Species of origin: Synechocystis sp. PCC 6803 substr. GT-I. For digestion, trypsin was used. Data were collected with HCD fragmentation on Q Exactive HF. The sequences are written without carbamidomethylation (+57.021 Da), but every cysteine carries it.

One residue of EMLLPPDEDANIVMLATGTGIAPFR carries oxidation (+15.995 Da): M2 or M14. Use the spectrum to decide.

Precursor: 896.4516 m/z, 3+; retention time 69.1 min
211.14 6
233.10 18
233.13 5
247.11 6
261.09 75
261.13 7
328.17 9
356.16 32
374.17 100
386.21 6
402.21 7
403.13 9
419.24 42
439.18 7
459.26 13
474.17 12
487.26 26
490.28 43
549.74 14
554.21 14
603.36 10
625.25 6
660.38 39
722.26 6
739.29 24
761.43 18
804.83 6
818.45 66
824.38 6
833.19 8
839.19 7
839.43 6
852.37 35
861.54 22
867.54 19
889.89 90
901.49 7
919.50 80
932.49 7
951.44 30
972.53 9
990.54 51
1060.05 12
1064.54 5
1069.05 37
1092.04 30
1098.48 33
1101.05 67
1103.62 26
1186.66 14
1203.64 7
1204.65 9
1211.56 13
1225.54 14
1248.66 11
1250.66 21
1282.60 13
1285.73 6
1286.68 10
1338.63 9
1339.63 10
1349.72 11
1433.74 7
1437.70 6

EMLLPPDEDANIVM[Oxidation]LATGTGIAPFR, modified at M14. Looking at b2 at 261.09, b3 at 374.17 and y21++ at 1101.05, the match is with M14, not with M2.

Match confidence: 0.99
Interpreted peaks:
419.24: y3
490.28: y4
603.36: y5
660.38: y6
761.43: y7
818.45: y8
919.50: y9
990.54: y10
1103.62: y11
1250.66: y12
1349.72: y13
1101.05: y21++
261.09: b2
374.17: b3
487.26: b4
1225.54: b11
1338.63: b12
1437.70: b13
402.21: y3-NH3
901.49: y9-H2O
972.53: y10-H2O
1186.66: y12-CH4SO
1285.73: y13-CH4SO
1069.05: y21-CH4SO++
1092.04: y21-H2O++
356.16: b3-H2O
233.10: a2
459.26: a4
211.14: internal-LP
233.13: internal-M[Oxidation]L-CO
247.11: internal-VM[Oxidation]
261.13: internal-M[Oxidation]L
439.18: internal-PPDE
554.21: internal-PPDED
625.25: internal-PPDEDA
1339.63: b12 isotope